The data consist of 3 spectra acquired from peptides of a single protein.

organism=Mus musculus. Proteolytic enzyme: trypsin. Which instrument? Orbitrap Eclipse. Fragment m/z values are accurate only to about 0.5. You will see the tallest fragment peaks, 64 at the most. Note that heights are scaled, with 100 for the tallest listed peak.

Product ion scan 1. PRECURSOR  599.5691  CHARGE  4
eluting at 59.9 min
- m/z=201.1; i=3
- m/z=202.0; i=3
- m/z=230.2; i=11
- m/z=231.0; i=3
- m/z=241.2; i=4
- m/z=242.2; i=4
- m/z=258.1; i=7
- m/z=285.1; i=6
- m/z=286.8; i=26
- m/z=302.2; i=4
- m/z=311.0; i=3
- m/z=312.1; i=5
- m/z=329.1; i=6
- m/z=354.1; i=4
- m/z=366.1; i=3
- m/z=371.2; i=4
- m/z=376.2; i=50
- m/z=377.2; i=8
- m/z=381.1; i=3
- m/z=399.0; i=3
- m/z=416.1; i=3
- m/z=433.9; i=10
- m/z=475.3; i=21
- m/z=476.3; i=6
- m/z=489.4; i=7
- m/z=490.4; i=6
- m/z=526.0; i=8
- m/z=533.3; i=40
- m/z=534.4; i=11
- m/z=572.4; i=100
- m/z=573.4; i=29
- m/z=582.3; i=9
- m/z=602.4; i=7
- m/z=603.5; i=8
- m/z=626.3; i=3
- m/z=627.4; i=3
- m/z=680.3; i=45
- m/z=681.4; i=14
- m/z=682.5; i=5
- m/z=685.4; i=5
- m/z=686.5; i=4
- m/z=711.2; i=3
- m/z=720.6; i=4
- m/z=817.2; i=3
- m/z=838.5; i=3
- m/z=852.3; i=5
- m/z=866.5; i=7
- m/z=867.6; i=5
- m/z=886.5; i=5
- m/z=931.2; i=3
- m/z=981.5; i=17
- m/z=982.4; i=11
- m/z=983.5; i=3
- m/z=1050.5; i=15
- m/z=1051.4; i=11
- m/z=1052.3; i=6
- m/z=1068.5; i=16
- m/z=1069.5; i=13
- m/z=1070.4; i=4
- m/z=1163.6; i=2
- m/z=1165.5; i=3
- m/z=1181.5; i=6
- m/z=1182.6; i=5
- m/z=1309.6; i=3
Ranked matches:
1. [TMT6plex]-TSDFWDSLQEASNLPVK[TMT6plex] (99%)
What each peak is: 376.2 y1, 475.3 y2, 572.4 y3, 286.8 y3++, 685.4 y4, 886.5 y6, 533.3 b3, 680.3 b4, 866.5 b5, 433.9 b5++, 981.5 b6, 1068.5 b7, 1181.5 b8, 1309.6 b9, 1050.5 b7-H2O, 582.3 b8-H2O++, 838.5 a5, 377.2 y1 M+1, 476.3 y2 M+1, 534.4 b3 M+1, 573.4 y3 M+1, 681.4 b4 M+1, 867.6 b5 M+1, 982.4 b6 M+1, 1051.4 b7-H2O M+1, 1069.5 b7 M+1, 1182.6 b8 M+1

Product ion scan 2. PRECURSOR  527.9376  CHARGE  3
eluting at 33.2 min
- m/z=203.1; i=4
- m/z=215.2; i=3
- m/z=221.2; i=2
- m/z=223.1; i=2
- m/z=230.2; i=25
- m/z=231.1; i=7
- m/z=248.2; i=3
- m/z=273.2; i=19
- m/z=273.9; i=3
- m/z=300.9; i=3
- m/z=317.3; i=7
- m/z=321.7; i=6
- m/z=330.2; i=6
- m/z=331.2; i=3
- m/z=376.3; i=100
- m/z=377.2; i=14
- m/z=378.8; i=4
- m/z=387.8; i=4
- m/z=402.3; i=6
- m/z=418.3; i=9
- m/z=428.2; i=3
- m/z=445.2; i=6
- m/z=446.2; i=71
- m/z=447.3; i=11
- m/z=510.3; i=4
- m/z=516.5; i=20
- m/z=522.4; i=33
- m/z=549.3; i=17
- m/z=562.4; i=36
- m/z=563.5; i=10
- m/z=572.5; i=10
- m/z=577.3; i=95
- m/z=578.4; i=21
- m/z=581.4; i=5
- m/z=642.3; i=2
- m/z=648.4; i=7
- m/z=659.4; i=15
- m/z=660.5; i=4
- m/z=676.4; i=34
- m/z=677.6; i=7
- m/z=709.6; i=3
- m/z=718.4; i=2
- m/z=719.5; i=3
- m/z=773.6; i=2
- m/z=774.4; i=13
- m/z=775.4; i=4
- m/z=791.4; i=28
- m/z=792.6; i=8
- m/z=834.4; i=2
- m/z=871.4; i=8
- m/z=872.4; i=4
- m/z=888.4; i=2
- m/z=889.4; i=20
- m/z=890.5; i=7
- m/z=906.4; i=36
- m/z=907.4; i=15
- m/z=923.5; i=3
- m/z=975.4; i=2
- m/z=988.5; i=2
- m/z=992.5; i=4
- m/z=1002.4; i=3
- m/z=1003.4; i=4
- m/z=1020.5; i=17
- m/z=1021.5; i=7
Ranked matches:
1. [TMT6plex]-SEMVDDNWK[TMT6plex] (99%)
What each peak is: 376.3 y1, 562.4 y2, 676.4 y3, 317.3 b1, 446.2 b2, 577.3 b3, 1020.5 b7, 659.4 y3-NH3, 774.4 y4-NH3, 889.4 y5-NH3, 988.5 y6-NH3, 428.2 b2-H2O, 1002.4 b7-H2O, 1003.4 b7-NH3, 418.3 a2, 549.3 a3, 791.4 y4 or b5, 906.4 b6 or y5, 377.2 y1 M+1, 447.3 b2 M+1, 563.5 y2 M+1, 578.4 b3 M+1, 660.5 y3-NH3 M+1, 775.4 y4-NH3 M+1, 890.5 y5-NH3 M+1, 1021.5 b7 M+1

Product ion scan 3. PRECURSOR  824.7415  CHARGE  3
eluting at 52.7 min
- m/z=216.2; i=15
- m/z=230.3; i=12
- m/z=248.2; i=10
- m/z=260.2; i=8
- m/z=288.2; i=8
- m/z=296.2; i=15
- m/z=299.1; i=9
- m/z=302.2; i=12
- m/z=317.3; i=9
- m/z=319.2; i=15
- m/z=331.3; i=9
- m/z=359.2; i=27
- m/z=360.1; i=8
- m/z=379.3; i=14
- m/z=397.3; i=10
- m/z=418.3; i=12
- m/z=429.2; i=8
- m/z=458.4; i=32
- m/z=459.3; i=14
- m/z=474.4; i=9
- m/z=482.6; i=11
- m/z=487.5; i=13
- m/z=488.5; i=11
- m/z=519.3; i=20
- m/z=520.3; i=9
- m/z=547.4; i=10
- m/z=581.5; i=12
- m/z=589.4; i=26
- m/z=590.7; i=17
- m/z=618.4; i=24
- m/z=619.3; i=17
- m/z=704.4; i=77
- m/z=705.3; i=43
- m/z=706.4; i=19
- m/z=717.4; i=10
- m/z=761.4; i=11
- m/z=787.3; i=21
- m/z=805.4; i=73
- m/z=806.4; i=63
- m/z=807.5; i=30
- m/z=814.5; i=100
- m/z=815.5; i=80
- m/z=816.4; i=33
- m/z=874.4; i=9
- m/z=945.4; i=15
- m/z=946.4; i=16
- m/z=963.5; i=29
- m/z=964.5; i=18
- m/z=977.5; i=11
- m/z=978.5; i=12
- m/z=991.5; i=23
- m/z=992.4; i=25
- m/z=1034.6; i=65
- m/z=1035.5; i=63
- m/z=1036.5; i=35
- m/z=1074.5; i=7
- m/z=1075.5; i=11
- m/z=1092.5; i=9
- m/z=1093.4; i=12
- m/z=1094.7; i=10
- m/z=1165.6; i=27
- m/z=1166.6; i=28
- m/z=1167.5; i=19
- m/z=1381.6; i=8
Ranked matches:
1. [TMT6plex]-EVMDTWTSQMGYPVVTVSGR (99%)
What each peak is: 319.2 y3, 418.3 y4, 519.3 y5, 260.2 y5++, 618.4 y6, 717.4 y7, 814.5 y8, 1034.6 y10, 1165.6 y11, 359.2 b1, 458.4 b2, 589.4 b3, 704.4 b4, 805.4 b5, 991.5 b6, 1092.5 b7, 302.2 y3-NH3, 787.3 b5-H2O, 1074.5 b7-H2O, 331.3 a1, 963.5 a6, 977.5 y9 or b15++, 360.1 b1 M+1, 520.3 y5 M+1, 705.3 b4 M+1

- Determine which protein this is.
  Glutamyl aminopeptidase (Enpep, P16406).

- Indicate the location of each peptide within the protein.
  SEMVDDNWK (256-264), TSDFWDSLQEASNLPVK (508-524), EVMDTWTSQMGYPVVTVSGR (525-544).

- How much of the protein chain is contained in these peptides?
  Coverage = 46/945 residues = 5%.